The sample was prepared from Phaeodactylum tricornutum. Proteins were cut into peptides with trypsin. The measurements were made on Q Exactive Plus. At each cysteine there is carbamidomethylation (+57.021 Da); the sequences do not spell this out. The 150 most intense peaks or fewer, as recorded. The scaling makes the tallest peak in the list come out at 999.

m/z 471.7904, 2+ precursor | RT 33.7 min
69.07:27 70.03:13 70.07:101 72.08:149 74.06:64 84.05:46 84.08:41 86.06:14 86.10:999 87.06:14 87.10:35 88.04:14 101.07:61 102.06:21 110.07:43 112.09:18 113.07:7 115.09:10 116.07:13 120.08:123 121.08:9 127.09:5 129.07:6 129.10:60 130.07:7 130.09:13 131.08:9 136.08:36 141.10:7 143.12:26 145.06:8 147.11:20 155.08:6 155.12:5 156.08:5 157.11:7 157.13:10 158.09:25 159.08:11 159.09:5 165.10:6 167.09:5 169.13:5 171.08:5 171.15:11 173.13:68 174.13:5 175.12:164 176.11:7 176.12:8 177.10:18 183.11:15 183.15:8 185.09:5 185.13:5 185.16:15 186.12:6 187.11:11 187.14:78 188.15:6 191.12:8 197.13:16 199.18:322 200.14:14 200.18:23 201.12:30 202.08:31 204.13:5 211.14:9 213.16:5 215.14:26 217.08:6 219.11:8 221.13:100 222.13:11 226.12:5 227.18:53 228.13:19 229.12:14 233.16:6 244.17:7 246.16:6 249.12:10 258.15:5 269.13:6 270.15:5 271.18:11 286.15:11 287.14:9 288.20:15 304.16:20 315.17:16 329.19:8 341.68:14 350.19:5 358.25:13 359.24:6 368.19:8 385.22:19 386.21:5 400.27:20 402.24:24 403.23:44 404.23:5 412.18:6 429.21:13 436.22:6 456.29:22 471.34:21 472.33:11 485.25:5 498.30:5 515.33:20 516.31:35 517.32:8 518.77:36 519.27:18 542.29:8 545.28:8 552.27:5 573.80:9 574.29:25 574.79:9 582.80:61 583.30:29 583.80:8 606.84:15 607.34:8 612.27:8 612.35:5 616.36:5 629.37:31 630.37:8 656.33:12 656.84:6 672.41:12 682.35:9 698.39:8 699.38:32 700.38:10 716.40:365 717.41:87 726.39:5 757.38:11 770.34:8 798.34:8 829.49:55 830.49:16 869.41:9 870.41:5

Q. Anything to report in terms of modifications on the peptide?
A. Modifications to report: none.

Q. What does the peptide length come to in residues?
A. The peptide is 8 residues long.

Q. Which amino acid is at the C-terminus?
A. Arginine, symbol R.

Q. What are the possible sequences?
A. {"IISNINLR": 0.99}

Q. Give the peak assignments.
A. imm. L/I at 86.10; imm. N at 87.06; imm. L/I 13C at 87.10; imm. R-NH3 at 112.09; y1-H2O at 157.11; y1-NH3 at 158.09; int IS-CO at 173.13; int IS-CO 13C at 174.13; y1 at 175.12; y1 13C at 176.12; int IS-H2O at 183.11; a2 at 199.18; int NI-CO at 200.14; a2 13C at 200.18; int IS at 201.12; int SN at 202.08; b2 at 227.18; int NI at 228.13; y2-NH3 at 271.18; y2 at 288.20; int ISN at 315.17; y6-NH3^2 at 350.19; y3-NH3 at 385.22; y3 at 402.24; int SNIN at 429.21; y4-NH3 at 498.30; y4 at 515.33; y5 at 629.37; y5 13C at 630.37; y6-H2O at 698.39; y6-NH3 at 699.38; y6-NH3 13C at 700.38; y6 at 716.40; y6 13C at 717.41; y7 at 829.49; y7 13C at 830.49

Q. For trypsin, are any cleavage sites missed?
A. No, none.

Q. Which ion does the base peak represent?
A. What appears at m/z 86.10 is imm. L/I, namely the immonium ion of leucine or isoleucine.

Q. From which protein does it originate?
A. Ribosomal protein S10 (rps10, F1DGN3), residues 111 to 118.